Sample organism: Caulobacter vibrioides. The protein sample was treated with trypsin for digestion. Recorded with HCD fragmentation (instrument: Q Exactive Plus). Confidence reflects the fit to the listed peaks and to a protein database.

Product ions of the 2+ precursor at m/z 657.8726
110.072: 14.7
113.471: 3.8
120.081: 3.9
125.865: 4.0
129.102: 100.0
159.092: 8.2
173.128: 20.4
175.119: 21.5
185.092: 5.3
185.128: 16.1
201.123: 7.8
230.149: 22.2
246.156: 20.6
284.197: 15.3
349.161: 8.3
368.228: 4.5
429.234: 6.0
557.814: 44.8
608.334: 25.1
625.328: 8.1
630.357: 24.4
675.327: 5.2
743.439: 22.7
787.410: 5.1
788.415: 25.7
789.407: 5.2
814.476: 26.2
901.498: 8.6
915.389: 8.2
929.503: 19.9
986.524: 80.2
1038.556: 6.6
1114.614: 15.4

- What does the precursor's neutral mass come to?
  1313.731 Da [(m/z − 1.00728) × 2].

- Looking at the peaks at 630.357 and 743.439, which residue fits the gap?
  Gap of 113.082 observed, consistent with residue mass 113.084 for leucine or isoleucine (L/I).

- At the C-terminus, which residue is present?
  Arginine, i.e. R.

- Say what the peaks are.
  175.12 (y1), 246.16 (y2), 630.36 (y6), 743.44 (y7), 814.48 (y8), 929.50 (y9), 986.52 (y10), 1114.61 (y11), 557.81 (y11^2), 608.33 (y12^2), 201.12 (b2), 368.23 (b4-18), 173.13 (a2), 185.13 (int(AL)), 230.15 (int(TK))

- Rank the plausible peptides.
  VTKGDALAALEAR 99%